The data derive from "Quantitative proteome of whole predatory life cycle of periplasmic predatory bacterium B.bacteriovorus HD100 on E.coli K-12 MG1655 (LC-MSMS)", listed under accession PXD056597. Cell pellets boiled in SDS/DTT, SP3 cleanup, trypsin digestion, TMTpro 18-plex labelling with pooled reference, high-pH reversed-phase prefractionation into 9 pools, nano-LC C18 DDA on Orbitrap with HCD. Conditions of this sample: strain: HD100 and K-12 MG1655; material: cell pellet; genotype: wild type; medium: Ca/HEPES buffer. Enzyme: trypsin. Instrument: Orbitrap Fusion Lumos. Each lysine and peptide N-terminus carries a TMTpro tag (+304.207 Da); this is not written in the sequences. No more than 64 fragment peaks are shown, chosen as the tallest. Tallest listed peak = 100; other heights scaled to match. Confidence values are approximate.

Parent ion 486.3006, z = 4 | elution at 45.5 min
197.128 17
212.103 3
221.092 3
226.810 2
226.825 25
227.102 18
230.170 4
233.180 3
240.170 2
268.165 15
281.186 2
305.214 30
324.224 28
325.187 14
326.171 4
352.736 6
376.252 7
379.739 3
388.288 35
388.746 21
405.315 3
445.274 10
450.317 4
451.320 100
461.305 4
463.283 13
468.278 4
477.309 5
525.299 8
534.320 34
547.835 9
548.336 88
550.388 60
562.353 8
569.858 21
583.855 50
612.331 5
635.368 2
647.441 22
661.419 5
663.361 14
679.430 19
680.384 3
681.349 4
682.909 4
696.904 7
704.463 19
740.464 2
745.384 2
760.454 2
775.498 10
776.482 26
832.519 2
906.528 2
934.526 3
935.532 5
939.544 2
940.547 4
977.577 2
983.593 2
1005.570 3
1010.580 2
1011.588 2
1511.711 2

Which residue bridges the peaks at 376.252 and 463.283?
The interval measures 87.031 and matches serine (S), residue mass 87.032.

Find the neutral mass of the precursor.
1941.173 Da, found by subtracting 1.00728 from the m/z and multiplying the difference by 4.

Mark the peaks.
internal PE 227.10
tag ion 305.21
internal PEV 326.17
b1 376.25
y4-H2O++ 379.74
y4++ 388.75
b2-H2O 445.27
y1 451.32
b2 463.28
b3 534.32
b5++ 548.34
y2 550.39
internal EK 562.35
b6++ 583.86
a4 635.37
y3-H2O 661.42
b4 663.36
y3 679.43
b8++ 696.90
y4 776.48

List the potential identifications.
ASAEKAPEVK
Certainty: confident, 99%

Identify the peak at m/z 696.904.
That's b8++ at m/z 696.904, in other words the first 8 residues (ASAEKAPE), charge 2+.

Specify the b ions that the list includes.
b1, b2, b3, b4, b5, b6 and b8.